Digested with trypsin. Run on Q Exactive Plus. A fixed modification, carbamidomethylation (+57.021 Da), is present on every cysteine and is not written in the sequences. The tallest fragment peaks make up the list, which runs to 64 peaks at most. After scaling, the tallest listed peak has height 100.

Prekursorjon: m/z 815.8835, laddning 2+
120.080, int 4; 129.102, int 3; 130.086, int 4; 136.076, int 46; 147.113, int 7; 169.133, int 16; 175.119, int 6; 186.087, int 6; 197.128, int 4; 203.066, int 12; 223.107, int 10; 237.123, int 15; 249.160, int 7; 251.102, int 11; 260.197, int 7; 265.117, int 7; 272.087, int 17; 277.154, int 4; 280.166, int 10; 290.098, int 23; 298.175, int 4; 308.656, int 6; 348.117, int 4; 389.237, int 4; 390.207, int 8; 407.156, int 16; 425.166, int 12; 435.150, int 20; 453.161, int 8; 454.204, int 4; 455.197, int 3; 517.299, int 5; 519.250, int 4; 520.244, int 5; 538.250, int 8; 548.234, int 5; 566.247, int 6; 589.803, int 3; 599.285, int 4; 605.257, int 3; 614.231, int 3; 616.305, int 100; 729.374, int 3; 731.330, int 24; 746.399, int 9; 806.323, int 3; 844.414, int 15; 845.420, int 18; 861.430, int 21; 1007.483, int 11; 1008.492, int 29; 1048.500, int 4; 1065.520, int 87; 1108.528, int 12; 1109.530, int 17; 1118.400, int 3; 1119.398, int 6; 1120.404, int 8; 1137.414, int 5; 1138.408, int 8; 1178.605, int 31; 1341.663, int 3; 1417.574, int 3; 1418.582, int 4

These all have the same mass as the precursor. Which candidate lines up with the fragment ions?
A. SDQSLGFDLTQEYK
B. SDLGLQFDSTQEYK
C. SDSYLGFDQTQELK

The answer is C.

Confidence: high, 99%
Peak labels: 120.080: immonium F, 129.102: y1-H2O, 130.086: y1-NH3, 136.076: immonium Y, 147.113: y1, 203.066: b2, 223.107: internal SY-CO, 249.160: internal YL-CO, 251.102: internal SY, 260.197: y2, 272.087: b3-H2O, 277.154: internal YL, 290.098: b3, 389.237: y3, 425.166: a4, 435.150: b4-H2O, 453.161: b4, 517.299: y4, 538.250: a5, 548.234: b5-H2O, 566.247: b5, 589.803: y10++, 605.257: b6-H2O, 729.374: y6-NH3, 746.399: y6, 844.414: y7-NH3, 861.430: y7, 1008.492: y8, 1048.500: y9-NH3, 1065.520: y9, 1178.605: y10, 1341.663: y11